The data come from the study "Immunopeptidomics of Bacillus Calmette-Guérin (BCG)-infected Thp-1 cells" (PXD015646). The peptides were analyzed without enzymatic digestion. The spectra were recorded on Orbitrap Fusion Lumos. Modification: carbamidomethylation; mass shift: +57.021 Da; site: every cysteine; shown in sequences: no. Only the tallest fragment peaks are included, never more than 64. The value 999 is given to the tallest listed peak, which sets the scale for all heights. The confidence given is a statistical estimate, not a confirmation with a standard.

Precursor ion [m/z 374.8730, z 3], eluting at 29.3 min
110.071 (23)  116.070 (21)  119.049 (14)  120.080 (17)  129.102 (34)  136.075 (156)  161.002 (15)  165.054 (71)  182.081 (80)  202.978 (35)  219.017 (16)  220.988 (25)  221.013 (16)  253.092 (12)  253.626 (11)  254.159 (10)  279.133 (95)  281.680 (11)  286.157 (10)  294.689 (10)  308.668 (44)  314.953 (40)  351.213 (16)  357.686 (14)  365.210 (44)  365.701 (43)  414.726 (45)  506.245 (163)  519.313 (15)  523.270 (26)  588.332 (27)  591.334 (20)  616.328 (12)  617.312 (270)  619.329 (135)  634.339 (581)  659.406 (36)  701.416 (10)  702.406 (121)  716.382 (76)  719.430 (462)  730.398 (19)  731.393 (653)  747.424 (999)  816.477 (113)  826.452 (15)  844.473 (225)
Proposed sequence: KPRHDLPPY [0.99]
Mods: none
Precursor mass error: -0.9 ppm
Intensity explained: 73%
Protein: Cell cycle and apoptosis regulator protein 2 (CCAR2, Q8N163)
Position in protein: 216-224
Order not fixed by the main ion series: K1-H4
Assigned peaks: 747.42 = b6, 634.34 = b5, 719.43 = a6, 617.31 = b5-NH3, 844.47 = b7, 506.25 = internal PRHD, 136.08 = immonium Y, 619.33 = internal PRHDL, 816.48 = a7, 279.13 = y2, 182.08 = y1, 716.38 = internal PRHDLP, 365.21 = b6-H2O(2+), 308.67 = b5-H2O(2+), 365.70 = b6-NH3(2+), 110.07 = immonium H, 730.40 = b6-NH3, 519.31 = b4, 253.09 = internal HD, 616.33 = b5-H2O, 254.16 = internal PR